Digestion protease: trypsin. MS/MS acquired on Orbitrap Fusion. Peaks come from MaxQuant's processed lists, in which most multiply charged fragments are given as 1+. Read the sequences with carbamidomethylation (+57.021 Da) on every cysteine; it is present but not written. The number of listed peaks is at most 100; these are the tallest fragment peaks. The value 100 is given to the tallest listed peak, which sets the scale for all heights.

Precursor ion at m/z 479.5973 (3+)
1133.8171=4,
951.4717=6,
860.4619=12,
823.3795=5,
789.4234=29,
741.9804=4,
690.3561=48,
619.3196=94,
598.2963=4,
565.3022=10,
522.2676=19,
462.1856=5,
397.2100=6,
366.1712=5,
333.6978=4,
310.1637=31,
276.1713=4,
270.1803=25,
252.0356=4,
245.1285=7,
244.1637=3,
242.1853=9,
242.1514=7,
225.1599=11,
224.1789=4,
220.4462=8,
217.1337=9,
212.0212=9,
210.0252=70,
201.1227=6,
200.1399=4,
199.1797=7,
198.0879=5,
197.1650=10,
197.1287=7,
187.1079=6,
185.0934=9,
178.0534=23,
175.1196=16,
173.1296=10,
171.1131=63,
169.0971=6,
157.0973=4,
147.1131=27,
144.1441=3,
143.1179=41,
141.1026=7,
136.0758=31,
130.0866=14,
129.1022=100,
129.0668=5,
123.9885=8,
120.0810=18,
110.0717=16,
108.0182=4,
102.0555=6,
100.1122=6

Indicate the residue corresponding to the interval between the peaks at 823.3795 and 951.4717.
The gap equals 128.0922 and corresponds to lysine (K), which has a residue mass of 128.0950.

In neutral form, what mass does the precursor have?
The m/z less the proton mass (1.00728), all multiplied by 3, is 1435.770 Da.

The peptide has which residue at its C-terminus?
Lysine, K.

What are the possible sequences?
KLPFKEEPASYK
Probability: 0.99

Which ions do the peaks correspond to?
147.1131 -> y1, 397.2100 -> y3, 565.3022 -> y5, 823.3795 -> y7, 951.4717 -> y8, 598.2963 -> y10++, 242.1853 -> b2, 129.1022 -> y1-H2O, 130.0866 -> y1-NH3, 224.1789 -> b2-H2O, 225.1599 -> b2-NH3, 102.0555 -> imm. E, 120.0810 -> imm. F, 136.0758 -> imm. Y